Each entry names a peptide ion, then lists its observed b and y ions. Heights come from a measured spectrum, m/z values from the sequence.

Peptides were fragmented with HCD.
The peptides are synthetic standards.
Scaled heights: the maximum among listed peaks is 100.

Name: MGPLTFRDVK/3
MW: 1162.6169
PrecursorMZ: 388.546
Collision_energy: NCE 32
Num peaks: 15
147.113 67 y1+
189.069 17 b2+
246.181 89 y2+
286.122 3 b3+
332.692 1 y5++
361.208 3 y3+
383.216 7 y6++
399.206 1 b4+
439.758 10 y7++
488.285 14 y8++
516.795 19 y9++
517.309 17 y4+
664.378 32 y5+
765.425 100 y6+
878.509 53 y7+

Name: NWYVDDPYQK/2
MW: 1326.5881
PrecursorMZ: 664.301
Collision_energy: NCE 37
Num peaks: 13
147.113 7 y1+
275.171 23 y2+
301.130 25 b2+
438.235 13 y3+
464.193 18 b3+
535.287 100 y4+
563.261 1 b4+
607.280 1 y9++
650.314 11 y5+
765.341 12 y6+
793.315 1 b6+
864.410 13 y7+
1027.473 12 y8+

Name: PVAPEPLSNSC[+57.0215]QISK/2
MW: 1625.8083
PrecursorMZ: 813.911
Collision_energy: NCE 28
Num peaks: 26
147.113 5 y1+
197.128 59 b2+
234.145 16 y2+
268.166 100 b3+
347.229 5 y3+
365.218 3 b4+
475.287 2 y4+
494.261 24 b5+
567.285 50 y10++
635.318 4 y5+
680.332 81 y12++
704.398 4 b7+
715.851 98 y13++
722.350 5 y6+
765.385 3 y14++
791.430 4 b8+
836.393 8 y7+
923.425 18 y8+
992.505 2 b10+
1036.509 4 y9+
1133.562 67 y10+
1262.604 8 y11+
1280.594 3 b12+
1359.657 89 y12+
1393.678 4 b13+
1430.694 22 y13+

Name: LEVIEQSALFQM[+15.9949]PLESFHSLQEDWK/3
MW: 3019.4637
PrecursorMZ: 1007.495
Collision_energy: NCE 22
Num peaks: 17
147.113 21 y1+
243.134 60 b2+
333.192 26 y2+
342.202 100 b3+
455.286 16 b4+
584.329 28 b5+
712.388 25 b6+
799.420 18 b7+
808.391 35 y13++
945.938 25 y15++
1019.472 75 y16++
1076.014 87 y17++
1111.533 59 y18++
1155.049 89 y19++
1219.078 50 y20++
1283.600 83 y21++
1340.142 34 y22++

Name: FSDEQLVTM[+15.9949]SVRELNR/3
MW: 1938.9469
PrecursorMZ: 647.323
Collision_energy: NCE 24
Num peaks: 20
175.119 1 y1+
235.108 21 b2+
344.198 2 y5++
350.135 10 b3+
402.246 1 y3+
437.249 3 y7++
479.177 8 b4+
510.766 7 y8++
561.290 38 y9++
607.236 8 b5+
610.824 58 y10++
667.366 63 y11++
720.320 6 b6+
731.396 56 y12++
795.917 26 y13++
819.388 2 b7+
853.431 100 y14++
896.947 60 y15++
920.436 1 b8+
1067.471 1 b9+

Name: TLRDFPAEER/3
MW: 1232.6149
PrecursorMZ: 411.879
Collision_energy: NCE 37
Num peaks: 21
175.119 55 y1+
186.124 1 b3++
215.139 8 b2+
243.637 7 b4++
301.151 9 y5++
304.162 68 y2+
317.171 1 b5++
365.698 1 b6++
371.240 11 b3+
433.204 44 y3+
486.267 100 b4+
504.241 77 y4+
510.249 4 y8++
566.791 4 y9++
601.294 35 y5+
633.336 49 b5+
730.388 1 b6+
748.362 2 y6+
801.425 2 b7+
863.389 1 y7+
930.468 1 b8+

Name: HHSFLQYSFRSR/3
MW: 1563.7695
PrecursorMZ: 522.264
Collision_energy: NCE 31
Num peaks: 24
138.066 2 b2++
175.119 4 y1+
262.151 1 y2+
275.125 22 b2+
283.164 1 y4++
311.658 1 b5++
326.680 1 y5++
375.688 1 b6++
408.212 1 y6++
418.252 1 y3+
472.241 2 y7++
509.226 2 b4+
528.783 4 y8++
565.320 1 y4+
602.317 14 y9++
622.310 2 b5+
645.833 100 y10++
652.353 1 y5+
695.836 1 b11++
714.363 49 y11++
750.368 1 b6+
815.416 1 y6+
943.474 1 y7+
1056.558 1 y8+

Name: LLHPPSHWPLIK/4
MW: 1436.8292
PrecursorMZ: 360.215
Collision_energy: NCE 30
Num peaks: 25
147.113 72 y1+
182.621 4 b3++
227.175 5 b2+
235.670 18 y4++
260.197 61 y2+
358.875 5 y9+++
364.234 38 b3+
373.281 29 y3+
391.719 7 b7++
397.240 19 y6++
404.561 10 y10+++
440.756 8 y7++
442.256 1 y11+++
470.334 92 y4+
484.759 5 b8++
489.282 44 y8++
533.285 7 b9++
537.808 100 y9++
645.372 11 b6+
646.369 5 b11++
656.413 19 y5+
782.431 8 b7+
793.472 5 y6+
880.504 11 y7+
977.557 17 y8+